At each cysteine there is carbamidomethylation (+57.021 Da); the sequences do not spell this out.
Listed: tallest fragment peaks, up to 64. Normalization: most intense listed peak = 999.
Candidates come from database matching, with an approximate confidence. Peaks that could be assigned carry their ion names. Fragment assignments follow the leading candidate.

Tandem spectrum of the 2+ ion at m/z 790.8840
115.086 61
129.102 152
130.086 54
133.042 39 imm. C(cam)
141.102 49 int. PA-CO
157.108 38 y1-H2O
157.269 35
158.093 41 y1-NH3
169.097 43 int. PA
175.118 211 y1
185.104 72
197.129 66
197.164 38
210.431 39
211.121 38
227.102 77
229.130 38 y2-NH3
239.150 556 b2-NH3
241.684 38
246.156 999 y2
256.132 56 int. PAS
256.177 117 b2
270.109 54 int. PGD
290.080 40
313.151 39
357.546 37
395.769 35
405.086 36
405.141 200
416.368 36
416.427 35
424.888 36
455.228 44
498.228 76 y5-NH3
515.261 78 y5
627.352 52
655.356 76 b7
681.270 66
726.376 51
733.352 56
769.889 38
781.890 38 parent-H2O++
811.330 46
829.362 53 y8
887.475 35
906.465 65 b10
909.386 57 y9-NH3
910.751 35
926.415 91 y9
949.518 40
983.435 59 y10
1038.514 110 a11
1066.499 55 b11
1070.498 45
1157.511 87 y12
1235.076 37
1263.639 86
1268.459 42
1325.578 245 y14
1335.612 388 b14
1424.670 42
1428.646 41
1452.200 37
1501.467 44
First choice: VRPASSGPPGCPGDAR (prob. 0.99)
Theoretical neutral mass: 1579.7525 Da; Precursor error: +0.6 ppm; Bonds covered: 9 of 15; Neutral mass: 1579.753 Da; Residues the ladder does not order: V1-R2, P3-A4, P9-G10, P12-D14

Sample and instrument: Sample conditions: run type: standard. Fragmented by HCD. No biological sample was used; the peptides were synthesised.